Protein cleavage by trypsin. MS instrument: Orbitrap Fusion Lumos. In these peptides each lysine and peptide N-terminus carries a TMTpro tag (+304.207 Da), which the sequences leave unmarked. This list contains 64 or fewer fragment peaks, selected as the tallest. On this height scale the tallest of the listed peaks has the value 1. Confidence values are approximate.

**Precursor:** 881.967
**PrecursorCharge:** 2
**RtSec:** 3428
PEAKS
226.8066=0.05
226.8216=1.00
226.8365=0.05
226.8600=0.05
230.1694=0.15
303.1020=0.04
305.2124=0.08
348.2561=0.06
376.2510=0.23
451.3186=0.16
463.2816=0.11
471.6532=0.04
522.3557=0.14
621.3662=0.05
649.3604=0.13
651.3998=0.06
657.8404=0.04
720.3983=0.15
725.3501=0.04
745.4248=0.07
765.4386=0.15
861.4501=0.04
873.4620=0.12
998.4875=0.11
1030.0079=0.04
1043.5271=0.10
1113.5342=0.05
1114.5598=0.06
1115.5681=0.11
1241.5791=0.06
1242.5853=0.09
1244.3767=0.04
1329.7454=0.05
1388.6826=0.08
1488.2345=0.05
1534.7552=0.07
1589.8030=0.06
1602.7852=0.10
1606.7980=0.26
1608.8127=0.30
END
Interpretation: ASWAYDNEAK (secure, 99%)
Modified residues: only the fixed ones
Calculated mass: 1761.9183 Da
Bond coverage: 8 of 9
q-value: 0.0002
Order not fixed by the main ion series: Y5-D6
Fragment matches:
mz,ion
451.3186,y(1)
522.3557,y(2)
651.3998,y(3)
765.4386,y(4)
1043.5271,y(6)
1114.5598,y(7)
376.2510,b(1)
463.2816,b(2)
649.3604,b(3)
720.3983,b(4)
998.4875,b(6)
1241.5791,b(8)
348.2561,a(1)
621.3662,a(3)
305.2124,tag ion
1242.5853,b(8) iso1